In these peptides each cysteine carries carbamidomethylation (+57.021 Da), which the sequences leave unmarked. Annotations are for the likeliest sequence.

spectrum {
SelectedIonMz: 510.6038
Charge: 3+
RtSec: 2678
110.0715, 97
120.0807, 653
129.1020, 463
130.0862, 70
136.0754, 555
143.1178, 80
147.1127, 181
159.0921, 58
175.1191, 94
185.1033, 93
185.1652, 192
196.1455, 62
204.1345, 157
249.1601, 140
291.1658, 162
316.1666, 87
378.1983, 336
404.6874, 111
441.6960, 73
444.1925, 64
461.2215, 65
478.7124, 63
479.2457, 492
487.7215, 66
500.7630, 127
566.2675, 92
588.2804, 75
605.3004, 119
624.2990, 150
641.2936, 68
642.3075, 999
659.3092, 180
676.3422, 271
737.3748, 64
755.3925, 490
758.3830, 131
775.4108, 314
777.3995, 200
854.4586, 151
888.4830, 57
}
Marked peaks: 147.1127: y1 +K; 204.1345: y2 +G; 291.1658: y3 +S; 378.1983: y4 +S; 479.2457: y5 +T; 642.3075: y6 +Y; 755.3925: y7 +I; 854.4586: y8 +V; 605.3004: b6; 676.3422: b7 +A; 775.4108: b8 +V; 888.4830: b9 +I; 129.1020: y1-18; 130.0862: y1-17; 624.2990: y6-18; 737.3748: y7-18; 588.2804: b6-17; 659.3092: b7-17; 758.3830: b8-17; 120.0807: Imm-F; 136.0754: Imm-Y
Possible peptides:
  SKFANGAVIYTSSGK (0.99)
Modified residues: none
Calculated monoisotopic mass: 1528.7886 Da
Precursor error: +0.7 ppm
Residues the ladder does not order: S1-G6

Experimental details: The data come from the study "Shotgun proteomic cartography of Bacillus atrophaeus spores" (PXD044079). Sample origin: Bacillus atrophaeus ATCC 9372. The sample: strain: ATCC 9372; material: spores; extract: SDS-PAGE single band, trypsin digest. Cleaved with trypsin. Acquired on Q Exactive HF.